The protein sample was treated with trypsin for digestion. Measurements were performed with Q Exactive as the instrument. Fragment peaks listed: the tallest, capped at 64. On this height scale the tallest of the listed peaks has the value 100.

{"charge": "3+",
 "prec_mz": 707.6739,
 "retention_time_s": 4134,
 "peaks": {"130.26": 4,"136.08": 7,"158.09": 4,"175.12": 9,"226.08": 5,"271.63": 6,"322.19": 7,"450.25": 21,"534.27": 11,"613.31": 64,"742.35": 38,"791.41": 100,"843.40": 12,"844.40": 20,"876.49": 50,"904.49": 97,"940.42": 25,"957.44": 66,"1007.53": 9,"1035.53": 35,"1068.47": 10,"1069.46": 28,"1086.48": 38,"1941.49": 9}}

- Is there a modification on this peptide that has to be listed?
  None to report.

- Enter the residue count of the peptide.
  Residue count: 17.

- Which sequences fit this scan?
  TRFEVTGLMENTEYQFR
Reliability: confident, 99%

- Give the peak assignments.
  136.08 is imm Y | 158.09 is y1-NH3 | 175.12 is y1 | 322.19 is y2 | 450.25 is y3 | 534.27 is b4 | 613.31 is y4 | 742.35 is y5 | 791.41 is b7 | 843.40 is y6 | 876.49 is a8 | 904.49 is b8 | 940.42 is y7-NH3 | 957.44 is y7 | 1007.53 is a9 | 1035.53 is b9 | 1068.47 is y8-H2O | 1069.46 is y8-NH3 | 1086.48 is y8

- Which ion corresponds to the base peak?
  Peak m/z 791.41 -> b7: the first 7 residues (TRFEVTG), charge 1+.